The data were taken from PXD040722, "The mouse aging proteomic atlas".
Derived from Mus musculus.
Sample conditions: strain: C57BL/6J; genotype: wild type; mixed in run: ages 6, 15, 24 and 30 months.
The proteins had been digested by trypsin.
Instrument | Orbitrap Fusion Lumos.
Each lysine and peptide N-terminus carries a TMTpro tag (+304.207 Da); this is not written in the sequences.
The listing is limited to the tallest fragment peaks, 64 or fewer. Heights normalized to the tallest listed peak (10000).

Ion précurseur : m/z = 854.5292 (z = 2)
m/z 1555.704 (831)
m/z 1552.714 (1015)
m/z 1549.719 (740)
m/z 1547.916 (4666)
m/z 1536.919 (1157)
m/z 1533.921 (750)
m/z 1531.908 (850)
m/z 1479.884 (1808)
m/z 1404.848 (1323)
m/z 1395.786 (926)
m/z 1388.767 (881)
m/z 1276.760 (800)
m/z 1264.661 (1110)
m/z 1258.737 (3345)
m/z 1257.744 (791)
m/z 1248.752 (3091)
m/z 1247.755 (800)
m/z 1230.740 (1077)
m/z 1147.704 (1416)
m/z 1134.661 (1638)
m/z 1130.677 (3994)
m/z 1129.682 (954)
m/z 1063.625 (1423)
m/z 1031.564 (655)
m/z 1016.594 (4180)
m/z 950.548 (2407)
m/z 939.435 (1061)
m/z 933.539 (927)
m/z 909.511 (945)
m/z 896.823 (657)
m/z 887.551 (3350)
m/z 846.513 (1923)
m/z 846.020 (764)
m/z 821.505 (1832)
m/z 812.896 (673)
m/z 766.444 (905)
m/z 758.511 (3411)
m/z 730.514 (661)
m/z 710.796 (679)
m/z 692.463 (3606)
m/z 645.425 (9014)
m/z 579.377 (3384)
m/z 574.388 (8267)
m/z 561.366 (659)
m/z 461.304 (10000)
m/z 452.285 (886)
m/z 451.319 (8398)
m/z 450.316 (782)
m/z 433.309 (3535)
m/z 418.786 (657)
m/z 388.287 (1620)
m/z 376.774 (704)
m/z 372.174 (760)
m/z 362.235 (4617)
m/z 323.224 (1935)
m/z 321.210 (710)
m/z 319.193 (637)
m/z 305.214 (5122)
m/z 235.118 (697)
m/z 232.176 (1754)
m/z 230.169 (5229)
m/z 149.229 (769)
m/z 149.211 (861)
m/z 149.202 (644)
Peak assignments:
| m/z | ion |
|---|---|
| 451.319 | y1 +K |
| 579.377 | y2 +Q |
| 692.463 | y3 +L |
| 821.505 | y4 +E |
| 950.548 | y5 +E |
| 1063.625 | y6 +L |
| 1134.661 | y7 +A |
| 1247.755 | y8 +L |
| 362.235 | b1 +G |
| 461.304 | b2 +V |
| 574.388 | b3 +L |
| 645.425 | b4 +A |
| 758.511 | b5 +L |
| 887.551 | b6 +E |
| 1016.594 | b7 +E |
| 1129.682 | b8 +L |
| 1257.744 | b9 +Q |
| 561.366 | y2-H2O |
| 433.309 | a2 |
| 730.514 | a5 |
| 846.020 | p-NH3++ |
| 372.174 | int. LEE |
| 305.214 | tag ion |
Best hit: GVLALEELQK - 99%
Mods: only the fixed ones
Calculated mass: 1707.0428 Da
Mass error: +0.6 ppm
Matched intensity: 59%
Bonds covered: 9 of 9
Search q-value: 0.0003
Source protein: Chloride channel protein 1 (Clcn1, Q64347)
Position in protein: 865-874
Organism: Mus musculus
Observed mass: 1707.044 Da